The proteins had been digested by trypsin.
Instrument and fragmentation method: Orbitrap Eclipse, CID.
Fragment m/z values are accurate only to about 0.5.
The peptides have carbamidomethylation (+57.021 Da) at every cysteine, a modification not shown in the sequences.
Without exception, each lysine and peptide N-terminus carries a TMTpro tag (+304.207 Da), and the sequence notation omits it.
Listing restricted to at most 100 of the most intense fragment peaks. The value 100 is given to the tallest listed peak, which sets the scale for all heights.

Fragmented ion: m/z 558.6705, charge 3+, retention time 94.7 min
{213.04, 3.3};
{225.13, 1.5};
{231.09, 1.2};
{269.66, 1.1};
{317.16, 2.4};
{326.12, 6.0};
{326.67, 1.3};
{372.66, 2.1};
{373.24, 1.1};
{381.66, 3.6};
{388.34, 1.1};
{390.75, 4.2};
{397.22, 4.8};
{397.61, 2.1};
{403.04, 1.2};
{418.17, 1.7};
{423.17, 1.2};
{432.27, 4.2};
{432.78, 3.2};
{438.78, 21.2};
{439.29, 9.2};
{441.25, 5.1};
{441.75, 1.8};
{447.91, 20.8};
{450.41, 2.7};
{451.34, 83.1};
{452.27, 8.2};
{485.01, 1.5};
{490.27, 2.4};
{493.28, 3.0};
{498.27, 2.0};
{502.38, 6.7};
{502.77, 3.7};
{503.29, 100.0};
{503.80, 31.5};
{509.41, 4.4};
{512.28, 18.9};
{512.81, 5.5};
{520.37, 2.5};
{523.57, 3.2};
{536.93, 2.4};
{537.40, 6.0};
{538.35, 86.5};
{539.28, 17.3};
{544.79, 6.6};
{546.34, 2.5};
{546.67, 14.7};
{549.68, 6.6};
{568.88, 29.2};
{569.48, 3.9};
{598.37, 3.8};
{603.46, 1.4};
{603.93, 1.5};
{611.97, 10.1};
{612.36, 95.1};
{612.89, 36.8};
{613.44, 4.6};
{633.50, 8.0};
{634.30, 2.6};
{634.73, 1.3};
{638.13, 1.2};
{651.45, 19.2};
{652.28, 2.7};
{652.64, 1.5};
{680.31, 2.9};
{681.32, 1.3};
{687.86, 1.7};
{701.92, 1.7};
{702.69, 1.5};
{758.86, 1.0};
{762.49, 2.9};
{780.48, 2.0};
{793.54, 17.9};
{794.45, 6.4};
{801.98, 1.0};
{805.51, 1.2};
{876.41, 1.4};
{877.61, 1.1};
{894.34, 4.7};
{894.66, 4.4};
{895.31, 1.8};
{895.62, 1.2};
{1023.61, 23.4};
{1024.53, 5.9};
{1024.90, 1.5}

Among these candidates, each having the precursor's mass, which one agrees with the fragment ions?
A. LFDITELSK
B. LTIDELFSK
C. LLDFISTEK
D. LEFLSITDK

Candidate A: LFDITELSK.

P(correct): 99%
Peak annotations: y4^2 390.75, b4^2 397.22, b5-18^2 438.78, y5^2 441.25, b5^2 447.91, y1 451.34, y1 iso1 452.27, b6-18^2 503.29, b6^2 512.28, y2-18 520.37, a2 537.40, y2 538.35, y2 iso1 539.28, y7-18^2 or y7-17^2 546.67, b7^2 568.88, b8^2 612.36, y3-18 633.50, y3-18 iso1 634.30, y3 651.45, y3 iso1 652.28, y4-18 762.49, b4 793.54, b4 iso1 794.45, b5 894.66, b6 1023.61, b6 iso1 1024.53